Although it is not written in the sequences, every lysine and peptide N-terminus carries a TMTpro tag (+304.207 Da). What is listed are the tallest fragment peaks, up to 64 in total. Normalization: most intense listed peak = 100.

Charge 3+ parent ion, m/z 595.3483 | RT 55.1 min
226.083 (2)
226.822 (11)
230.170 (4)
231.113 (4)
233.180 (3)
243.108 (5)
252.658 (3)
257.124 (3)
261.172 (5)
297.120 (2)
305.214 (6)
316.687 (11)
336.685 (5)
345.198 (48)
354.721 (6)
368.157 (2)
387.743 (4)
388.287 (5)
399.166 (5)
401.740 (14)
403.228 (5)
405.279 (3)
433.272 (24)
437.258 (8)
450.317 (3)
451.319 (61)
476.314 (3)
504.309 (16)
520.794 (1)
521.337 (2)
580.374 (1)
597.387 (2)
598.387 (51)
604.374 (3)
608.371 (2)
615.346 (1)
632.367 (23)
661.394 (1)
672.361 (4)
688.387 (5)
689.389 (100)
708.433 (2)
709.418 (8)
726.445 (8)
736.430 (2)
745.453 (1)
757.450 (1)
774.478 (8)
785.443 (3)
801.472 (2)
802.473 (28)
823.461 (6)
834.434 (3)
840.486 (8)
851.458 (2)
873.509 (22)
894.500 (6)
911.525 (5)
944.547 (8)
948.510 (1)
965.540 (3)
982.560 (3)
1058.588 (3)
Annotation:
- y1, 451.319
- y2, 598.387
- y3, 726.445
- y4, 840.486
- y5, 911.525
- y6, 982.560
- b1, 433.272
- b2, 504.309
- b3, 632.367
- b4, 689.389
- b5, 802.473
- b6, 873.509
- b7, 944.547
- b8, 1058.588
- y2-H2O, 580.374
- y3-H2O, 708.433
- y3-NH3, 709.418
- y4-NH3, 823.461
- y5-NH3, 894.500
- y6-NH3, 965.540
- b3-NH3, 615.346
- b4-NH3, 672.361
- b5-NH3, 785.443
- a1, 405.279
- a2, 476.314
- a3, 604.374
- a4, 661.394
- a5, 774.478
- internal NQ, 243.108
- internal AQG, 257.124
- tag ion, 305.214
Match: QAQGLAANQFK (very high)
Modifications: only the fixed ones | Share of listed intensity explained: 71% | Cleavages seen: 10 of 10 | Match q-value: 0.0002 | Order not fixed by the main ion series: none

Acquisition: The sample originates from Bdellovibrio bacteriovorus HD100. Sample conditions: strain: HD100 and K-12 MG1655; material: cell pellet; genotype: wild type; medium: Ca/HEPES buffer. The sample was digested using trypsin. Mass spectrometer used: Orbitrap Fusion Lumos.